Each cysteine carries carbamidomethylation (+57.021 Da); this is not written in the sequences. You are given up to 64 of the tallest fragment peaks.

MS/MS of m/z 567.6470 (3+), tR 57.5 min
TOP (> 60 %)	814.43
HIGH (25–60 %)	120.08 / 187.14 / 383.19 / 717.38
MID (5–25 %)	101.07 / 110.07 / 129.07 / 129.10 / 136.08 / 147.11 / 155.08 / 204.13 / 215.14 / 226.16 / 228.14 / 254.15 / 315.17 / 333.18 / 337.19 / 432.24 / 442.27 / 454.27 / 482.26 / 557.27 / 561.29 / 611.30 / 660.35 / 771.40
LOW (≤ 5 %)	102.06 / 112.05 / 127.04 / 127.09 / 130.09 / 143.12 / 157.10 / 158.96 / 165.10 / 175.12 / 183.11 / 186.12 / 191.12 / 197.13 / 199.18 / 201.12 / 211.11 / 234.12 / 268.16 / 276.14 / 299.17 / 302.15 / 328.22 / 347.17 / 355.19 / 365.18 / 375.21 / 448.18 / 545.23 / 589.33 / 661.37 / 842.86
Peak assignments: y1 +K = 147.11; y2 +G = 204.13; y3 +E = 333.18; y4 +V = 432.24; y5 +E = 561.29; y6 +V = 660.35; y7 +G = 717.38; y8 +P = 814.43; b2 +TL = 215.14; b3 +L = 328.22; b4 +N = 442.27; b5 +F = 589.33; y1-H2O = 129.10; y1-NH3 = 130.09; y2-H2O = 186.12; y3-H2O = 315.17; b2-H2O = 197.13; b7-NH3 = 771.40; a2 = 187.14; internal-PG-CO = 127.09; internal-PG = 155.08; internal-GV = 157.10; internal-LN = 228.14; internal-VPG = 254.15; internal-FQ = 276.14; internal-QAV = 299.17; internal-FQA = 347.17; internal-LNF = 375.21; internal-PGVE = 383.19; internal-PGVEV = 482.26; internal-PGVEVE = 611.30; imm Q = 101.07; imm E = 102.06; imm F = 120.08
Match: TLLNFQAVPGVEVEGK (confident)
Modifications: none
Molecular formula: C77H125N19O24
Error: +2.8 ppm
Intensity explained: 81%
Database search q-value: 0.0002
Protein: RND family efflux transporter MFP subunit (TPE_0413, S6A7Y8)
Residues: 207-222

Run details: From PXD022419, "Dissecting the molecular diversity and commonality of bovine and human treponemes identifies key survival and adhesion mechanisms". Sample details: organism: Treponema pedis; material: cell pellet. Enzyme: trypsin. The spectra were recorded on Q Exactive.